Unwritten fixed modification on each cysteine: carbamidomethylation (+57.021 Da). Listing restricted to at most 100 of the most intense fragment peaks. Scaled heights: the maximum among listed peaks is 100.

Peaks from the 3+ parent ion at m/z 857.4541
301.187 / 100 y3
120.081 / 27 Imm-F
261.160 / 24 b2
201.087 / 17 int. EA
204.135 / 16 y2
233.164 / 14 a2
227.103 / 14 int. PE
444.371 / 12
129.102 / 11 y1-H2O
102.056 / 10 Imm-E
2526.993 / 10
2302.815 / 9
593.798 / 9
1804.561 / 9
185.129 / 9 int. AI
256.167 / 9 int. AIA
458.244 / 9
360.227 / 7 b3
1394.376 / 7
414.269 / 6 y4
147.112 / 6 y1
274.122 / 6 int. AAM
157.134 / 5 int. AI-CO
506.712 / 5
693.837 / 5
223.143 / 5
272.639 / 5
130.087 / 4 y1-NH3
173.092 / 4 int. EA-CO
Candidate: FIVMGQGNPELEAEAIALAAMLPGK (90%)
Modifications: none
Formula: C115H188N28O34S2
Calculated monoisotopic mass: 2569.3284 Da
Precursor mass error: +4.7 ppm
Share of listed intensity explained: 78%
Backbone bonds with an ion: 6 of 24
Protein: starch synthase (HMPREF9195_00162, A0AA87TG15)
Location: 380-404
Measured neutral mass: 2569.340 Da

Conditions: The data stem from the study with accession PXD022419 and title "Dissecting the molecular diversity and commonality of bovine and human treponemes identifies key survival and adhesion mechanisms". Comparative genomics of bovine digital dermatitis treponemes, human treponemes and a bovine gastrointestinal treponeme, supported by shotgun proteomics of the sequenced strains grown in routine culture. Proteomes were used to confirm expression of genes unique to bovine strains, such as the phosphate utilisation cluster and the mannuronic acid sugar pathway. Experimental condition: material: cell pellet. The protease used was trypsin. Tandem mass spectra were obtained on Q Exactive.